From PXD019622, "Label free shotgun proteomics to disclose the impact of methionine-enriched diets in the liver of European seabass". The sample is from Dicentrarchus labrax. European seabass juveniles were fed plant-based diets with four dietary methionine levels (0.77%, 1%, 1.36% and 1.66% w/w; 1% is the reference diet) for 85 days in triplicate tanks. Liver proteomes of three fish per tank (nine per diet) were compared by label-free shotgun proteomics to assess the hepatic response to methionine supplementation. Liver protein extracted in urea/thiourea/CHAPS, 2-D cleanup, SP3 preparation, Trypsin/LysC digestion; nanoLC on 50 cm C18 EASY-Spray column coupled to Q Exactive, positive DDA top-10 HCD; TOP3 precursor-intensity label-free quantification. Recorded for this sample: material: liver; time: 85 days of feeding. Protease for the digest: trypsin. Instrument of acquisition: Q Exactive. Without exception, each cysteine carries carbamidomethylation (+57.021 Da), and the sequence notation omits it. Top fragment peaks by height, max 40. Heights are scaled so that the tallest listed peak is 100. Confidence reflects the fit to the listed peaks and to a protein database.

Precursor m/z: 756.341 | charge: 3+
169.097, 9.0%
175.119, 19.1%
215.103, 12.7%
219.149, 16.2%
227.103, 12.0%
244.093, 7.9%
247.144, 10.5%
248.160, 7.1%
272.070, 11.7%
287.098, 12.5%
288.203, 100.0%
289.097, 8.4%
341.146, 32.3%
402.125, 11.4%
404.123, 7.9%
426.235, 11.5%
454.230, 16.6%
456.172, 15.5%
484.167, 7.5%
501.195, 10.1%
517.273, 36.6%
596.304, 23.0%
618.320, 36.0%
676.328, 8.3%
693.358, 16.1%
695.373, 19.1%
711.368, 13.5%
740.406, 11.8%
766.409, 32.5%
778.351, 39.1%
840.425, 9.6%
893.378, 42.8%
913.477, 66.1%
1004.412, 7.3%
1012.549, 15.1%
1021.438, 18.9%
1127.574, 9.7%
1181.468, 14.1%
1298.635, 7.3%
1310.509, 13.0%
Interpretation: VGTPENIFVECQDCTGGDIR, 0.99
Mods: only the fixed ones
Share of listed intensity explained: 61%
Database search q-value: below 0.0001
Ions assigned:
288.20  y2+
893.38  y8+
778.35  y7+
517.27  y5+
618.32  y6+
341.15  int. PEN
175.12  y1+
1021.44  y9+
454.23  int. PENI
219.15  int. FV-CO
693.36  b7-H2O+
1181.47  y10+
711.37  b7+
1310.51  y11+
227.10  int. PE
247.14  int. FV
840.43  b8-H2O+
289.10  int. CQ
404.12  int. CQD
244.09  int. EN
1004.41  y9-NH3+